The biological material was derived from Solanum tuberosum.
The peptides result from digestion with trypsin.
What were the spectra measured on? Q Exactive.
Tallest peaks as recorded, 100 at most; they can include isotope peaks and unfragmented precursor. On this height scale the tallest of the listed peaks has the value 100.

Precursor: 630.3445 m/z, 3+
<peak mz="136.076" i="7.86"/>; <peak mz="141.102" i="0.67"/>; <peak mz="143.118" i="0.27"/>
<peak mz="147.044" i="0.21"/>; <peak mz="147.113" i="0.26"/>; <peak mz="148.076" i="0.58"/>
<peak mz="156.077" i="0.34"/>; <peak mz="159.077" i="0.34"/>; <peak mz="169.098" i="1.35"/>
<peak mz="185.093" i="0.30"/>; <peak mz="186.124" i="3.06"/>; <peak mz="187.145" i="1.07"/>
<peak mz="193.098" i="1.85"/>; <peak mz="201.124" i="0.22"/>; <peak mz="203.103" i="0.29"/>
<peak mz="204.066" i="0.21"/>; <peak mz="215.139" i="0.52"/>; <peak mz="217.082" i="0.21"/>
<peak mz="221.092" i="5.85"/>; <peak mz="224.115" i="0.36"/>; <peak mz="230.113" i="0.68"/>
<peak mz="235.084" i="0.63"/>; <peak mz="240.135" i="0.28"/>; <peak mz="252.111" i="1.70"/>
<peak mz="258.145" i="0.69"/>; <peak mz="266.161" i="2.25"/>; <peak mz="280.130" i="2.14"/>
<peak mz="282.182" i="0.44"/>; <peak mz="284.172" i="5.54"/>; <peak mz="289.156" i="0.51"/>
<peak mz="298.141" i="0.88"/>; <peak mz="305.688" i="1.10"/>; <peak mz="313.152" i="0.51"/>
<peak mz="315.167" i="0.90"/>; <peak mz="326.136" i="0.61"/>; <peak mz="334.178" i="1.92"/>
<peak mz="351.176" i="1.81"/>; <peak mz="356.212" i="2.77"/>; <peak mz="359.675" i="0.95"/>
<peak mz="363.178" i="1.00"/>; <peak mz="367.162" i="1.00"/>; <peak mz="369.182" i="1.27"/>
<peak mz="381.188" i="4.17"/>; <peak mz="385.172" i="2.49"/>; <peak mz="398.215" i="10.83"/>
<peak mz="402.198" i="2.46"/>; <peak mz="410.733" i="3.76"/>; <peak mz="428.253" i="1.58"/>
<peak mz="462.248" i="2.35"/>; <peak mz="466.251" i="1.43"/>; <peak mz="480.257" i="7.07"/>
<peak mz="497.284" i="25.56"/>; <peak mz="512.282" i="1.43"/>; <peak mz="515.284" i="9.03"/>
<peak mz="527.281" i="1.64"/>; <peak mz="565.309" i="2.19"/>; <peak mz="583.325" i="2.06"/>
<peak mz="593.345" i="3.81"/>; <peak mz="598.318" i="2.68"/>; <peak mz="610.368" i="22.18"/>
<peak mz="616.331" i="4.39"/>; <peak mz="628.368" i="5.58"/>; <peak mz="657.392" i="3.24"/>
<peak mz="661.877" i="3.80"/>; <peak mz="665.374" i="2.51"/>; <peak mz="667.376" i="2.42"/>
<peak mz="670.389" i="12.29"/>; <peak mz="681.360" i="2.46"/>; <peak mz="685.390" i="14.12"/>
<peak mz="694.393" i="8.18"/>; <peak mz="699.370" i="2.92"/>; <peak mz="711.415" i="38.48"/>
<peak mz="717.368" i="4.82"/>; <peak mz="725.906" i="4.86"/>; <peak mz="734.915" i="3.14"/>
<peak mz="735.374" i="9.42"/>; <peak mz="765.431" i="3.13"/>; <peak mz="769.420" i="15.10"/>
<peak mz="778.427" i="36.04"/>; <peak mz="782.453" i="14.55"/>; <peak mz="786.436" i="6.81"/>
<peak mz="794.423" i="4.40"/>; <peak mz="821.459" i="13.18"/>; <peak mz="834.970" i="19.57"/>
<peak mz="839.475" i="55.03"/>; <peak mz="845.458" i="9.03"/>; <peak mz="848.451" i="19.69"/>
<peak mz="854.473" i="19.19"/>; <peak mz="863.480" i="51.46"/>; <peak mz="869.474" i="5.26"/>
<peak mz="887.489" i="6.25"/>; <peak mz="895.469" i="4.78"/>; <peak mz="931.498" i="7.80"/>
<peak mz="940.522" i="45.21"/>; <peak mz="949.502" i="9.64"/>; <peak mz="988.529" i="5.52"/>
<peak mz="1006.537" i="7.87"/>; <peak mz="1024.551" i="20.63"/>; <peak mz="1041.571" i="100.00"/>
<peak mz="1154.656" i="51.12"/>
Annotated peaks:
147.11	y1+ +K
284.17	y2+ +H
398.22	y3+ +N
497.28	y4+ +V
610.37	y5+ +I
305.69	y5++
711.42	y6+ +T
356.21	y6++
782.45	y7+ +A
839.48	y8+ +G
940.52	y9+ +T
1041.57	y10+ +T
1154.66	y11+ +I
670.39	y12++ +K[+57.0215]
734.92	y13++ +E
778.43	y14++ +S
834.97	y15++ +L
863.48	y16++ +G
221.09	b2+ +YG
334.18	b3+ +L
735.37	b6+ +SEK[+57.0215]
848.45	b7+ +I
949.50	b8+ +T
266.16	y2-H2O+
381.19	y3-NH3+
480.26	y4-NH3+
593.35	y5-NH3+
694.39	y6-NH3+
765.43	y7-NH3+
821.46	y8-H2O+
462.25	y9-NH3++
1024.55	y10-NH3+
512.28	y10-H2O++
661.88	y12-NH3++
725.91	y13-H2O++
769.42	y14-H2O++
854.47	y16-H2O++
359.68	b6-NH3++
931.50	b8-H2O+
466.25	b8-H2O++
794.42	b15-H2O++
193.10	a2+
159.08	internal TG
185.09	internal TT-H2O
187.15	internal IT-CO
201.12	internal LS
203.10	internal TT
215.14	internal IT
217.08	internal SE
224.12	internal NH-CO
230.11	internal TGA
240.14	internal GLS-H2O
252.11	internal NH
258.15	internal GLS
315.17	internal EK[+57.0215]
351.18	internal VNH
402.20	internal SEK[+57.0215]
428.25	internal EK[+57.0215]I
515.28	internal LSEK[+57.0215]
136.08	Imm-Y
Shortlist:
- YGLSEK[+57.0215]ITTGATIVNHK | very likely, 90%
Mods: carbamidomethylation on K6; Theoretical neutral mass: 1888.0054 Da; Intensity explained: 85%; Bond coverage: 16 of 16; Order taken from the database: none